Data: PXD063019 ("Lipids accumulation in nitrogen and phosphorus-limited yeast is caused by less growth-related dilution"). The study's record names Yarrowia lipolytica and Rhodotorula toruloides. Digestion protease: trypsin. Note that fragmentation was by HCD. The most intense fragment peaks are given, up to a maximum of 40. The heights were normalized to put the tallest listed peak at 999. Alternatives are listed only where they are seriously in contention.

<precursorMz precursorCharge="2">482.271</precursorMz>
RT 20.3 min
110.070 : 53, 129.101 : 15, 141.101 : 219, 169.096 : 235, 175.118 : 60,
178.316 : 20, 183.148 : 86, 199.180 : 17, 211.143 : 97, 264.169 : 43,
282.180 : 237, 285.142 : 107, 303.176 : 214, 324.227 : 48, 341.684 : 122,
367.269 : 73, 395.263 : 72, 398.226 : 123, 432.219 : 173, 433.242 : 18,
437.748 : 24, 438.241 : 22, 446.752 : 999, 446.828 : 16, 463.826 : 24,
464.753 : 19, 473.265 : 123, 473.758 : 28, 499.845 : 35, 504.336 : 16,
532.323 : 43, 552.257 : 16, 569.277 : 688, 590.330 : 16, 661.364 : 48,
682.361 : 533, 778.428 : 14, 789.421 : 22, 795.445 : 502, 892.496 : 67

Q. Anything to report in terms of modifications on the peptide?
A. Modifications to report: none.

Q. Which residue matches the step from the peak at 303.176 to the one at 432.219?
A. Here the gap is 129.043, a match for glutamate (E) with its residue mass of 129.043.

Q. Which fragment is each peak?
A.
| m/z | ion |
|---|---|
| 175.118 | y1 +R |
| 303.176 | y2 +Q |
| 432.219 | y3 +E |
| 569.277 | y4 +H |
| 285.142 | y4(2+) |
| 682.361 | y5 +L |
| 341.684 | y5(2+) |
| 795.445 | y6 +L |
| 398.226 | y6(2+) |
| 892.496 | y7 +P |
| 446.752 | y7(2+) |
| 169.096 | b2 +AP |
| 282.180 | b3 +L |
| 395.263 | b4 +L |
| 532.323 | b5 +H |
| 661.364 | b6 +E |
| 789.421 | b7 +Q |
| 437.748 | y7-H2O(2+) |
| 438.241 | y7-NH3(2+) |
| 264.169 | b3-H2O |
| 141.101 | a2 |
| 367.269 | a4 |
| 473.265 | p-H2O(2+) |
| 473.758 | p-NH3(2+) |
| 183.148 | internal PL-CO |
| 211.143 | internal PL |
| 324.227 | internal PLL |
| 590.330 | internal PLLHE |
| 110.070 | imm. H |

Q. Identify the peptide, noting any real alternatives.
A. APLLHEQR, 99%

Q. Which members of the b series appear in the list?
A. b2, b3, b4, b5, b6 and b7.